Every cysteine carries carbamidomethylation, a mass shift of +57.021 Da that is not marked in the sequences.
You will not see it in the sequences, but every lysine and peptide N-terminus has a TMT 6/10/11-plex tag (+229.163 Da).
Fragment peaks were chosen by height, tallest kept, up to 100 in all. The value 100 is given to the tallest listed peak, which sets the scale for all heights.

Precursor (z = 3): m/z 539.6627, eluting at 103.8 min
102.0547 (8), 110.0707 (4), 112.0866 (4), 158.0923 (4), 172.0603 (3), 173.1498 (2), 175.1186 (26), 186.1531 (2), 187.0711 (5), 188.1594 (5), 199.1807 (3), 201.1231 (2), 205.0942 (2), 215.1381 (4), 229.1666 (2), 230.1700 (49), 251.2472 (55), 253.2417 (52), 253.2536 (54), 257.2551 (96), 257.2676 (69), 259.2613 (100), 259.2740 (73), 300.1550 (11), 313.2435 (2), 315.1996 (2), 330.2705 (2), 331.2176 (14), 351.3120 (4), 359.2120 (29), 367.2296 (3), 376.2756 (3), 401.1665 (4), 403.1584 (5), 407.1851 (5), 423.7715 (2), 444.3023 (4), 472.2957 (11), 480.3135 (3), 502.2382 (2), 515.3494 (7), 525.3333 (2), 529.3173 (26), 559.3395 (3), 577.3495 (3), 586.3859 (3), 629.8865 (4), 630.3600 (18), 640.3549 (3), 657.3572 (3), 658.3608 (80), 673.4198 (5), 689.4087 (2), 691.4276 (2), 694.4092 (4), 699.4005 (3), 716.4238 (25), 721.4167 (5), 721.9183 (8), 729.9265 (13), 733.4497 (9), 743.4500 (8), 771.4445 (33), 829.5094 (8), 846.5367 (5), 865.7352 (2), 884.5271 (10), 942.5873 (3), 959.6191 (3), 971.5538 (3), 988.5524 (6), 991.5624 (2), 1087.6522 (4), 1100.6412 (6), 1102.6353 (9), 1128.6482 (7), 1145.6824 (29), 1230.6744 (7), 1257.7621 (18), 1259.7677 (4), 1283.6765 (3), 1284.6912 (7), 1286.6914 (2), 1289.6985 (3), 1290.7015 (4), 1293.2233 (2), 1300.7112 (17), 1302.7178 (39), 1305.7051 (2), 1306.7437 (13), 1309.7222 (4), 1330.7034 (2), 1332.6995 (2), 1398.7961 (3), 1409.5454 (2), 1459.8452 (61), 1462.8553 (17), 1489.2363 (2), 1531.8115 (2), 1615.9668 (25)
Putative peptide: EIGELLSNKR
Estimated confidence: confident
Mods: only the fixed ones | Precursor error: -0.0 ppm | Intensity explained: 33% | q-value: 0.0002 | From protein: Uncharacterized protein (MGAL_10B050894, A0A8B6H2S7) | Protein positions: 77-86 | Residues whose order the peaks leave open: N8-K9
Peak assignments: 175.1186 = y1; 733.4497 = y4; 367.2296 = y4++; 846.5367 = y5; 423.7715 = y5++; 959.6191 = y6; 480.3135 = y6++; 1145.6824 = y8; 629.8865 = y9++; 359.2120 = b1; 472.2957 = b2; 529.3173 = b3; 658.3608 = b4; 771.4445 = b5; 884.5271 = b6; 971.5538 = b7; 158.0923 = y1-NH3; 515.3494 = y2-NH3; 315.1996 = y3-NH3++; 716.4238 = y4-NH3; 829.5094 = y5-NH3; 942.5873 = y6-NH3; 1128.6482 = y8-NH3; 640.3549 = b4-H2O; 331.2176 = a1; 444.3023 = a2; 743.4500 = a5; 300.1550 = internal IGE; 559.3395 = internal SNK; 102.0547 = immonium E; 112.0866 = immonium R-NH3; 230.1700 = whole tag

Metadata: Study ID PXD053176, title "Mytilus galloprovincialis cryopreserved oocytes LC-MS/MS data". Species: Mytilus galloprovincialis. The sample: material: oocytes; multiplexed conditions: seawater control, DMSO 1.5 M, ethylene glycol 1.5 M, each cryoprotectant with flash freezing or monitored slow freezing; fraction: 5. The enzyme used for digestion was trypsin. Acquired on LTQ Orbitrap Elite.